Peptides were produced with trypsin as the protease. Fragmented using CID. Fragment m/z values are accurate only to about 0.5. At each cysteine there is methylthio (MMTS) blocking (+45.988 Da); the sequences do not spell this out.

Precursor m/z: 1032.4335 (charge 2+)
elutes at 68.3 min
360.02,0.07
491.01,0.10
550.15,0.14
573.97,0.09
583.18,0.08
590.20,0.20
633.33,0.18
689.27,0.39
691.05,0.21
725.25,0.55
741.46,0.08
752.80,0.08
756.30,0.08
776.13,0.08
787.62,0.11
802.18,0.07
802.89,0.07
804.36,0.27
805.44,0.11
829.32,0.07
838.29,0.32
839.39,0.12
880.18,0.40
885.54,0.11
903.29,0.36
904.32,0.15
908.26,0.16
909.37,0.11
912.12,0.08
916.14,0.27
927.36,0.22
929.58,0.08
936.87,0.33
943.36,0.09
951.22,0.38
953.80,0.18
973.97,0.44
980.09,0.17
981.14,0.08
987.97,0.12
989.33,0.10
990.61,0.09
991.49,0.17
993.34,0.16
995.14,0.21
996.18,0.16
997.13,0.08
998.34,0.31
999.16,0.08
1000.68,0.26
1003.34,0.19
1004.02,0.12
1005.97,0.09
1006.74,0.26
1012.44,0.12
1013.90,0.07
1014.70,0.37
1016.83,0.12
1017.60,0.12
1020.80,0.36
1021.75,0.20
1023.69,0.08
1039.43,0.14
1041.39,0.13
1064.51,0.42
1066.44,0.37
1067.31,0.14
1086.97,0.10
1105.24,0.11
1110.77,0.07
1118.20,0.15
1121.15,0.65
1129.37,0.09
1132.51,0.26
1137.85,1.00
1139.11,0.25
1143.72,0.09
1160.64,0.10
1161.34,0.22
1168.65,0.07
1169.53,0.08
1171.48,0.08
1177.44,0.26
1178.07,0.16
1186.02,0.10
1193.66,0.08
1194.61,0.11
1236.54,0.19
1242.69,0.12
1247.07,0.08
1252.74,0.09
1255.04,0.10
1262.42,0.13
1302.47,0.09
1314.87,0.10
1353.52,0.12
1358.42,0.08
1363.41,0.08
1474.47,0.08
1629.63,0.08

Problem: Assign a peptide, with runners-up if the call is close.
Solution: TM(+15.99)EGDCEVAYTIVQEGEK
Estimated confidence: firm
Alternatives: none found

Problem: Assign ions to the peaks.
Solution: 360.02 b3-H2O | 550.15 b5 | 590.20 y5 | 689.27 y6 | 802.18 y7 | 903.29 y8 | 904.32 y8+i | 927.36 b8 | 998.34 b9 | 999.16 b9+i | 1066.44 y9 | 1067.31 y9+i | 1137.85 y10 | 1161.34 b10 | 1236.54 y11 | 1262.42 b11 | 1474.47 b13 | 1629.63 y14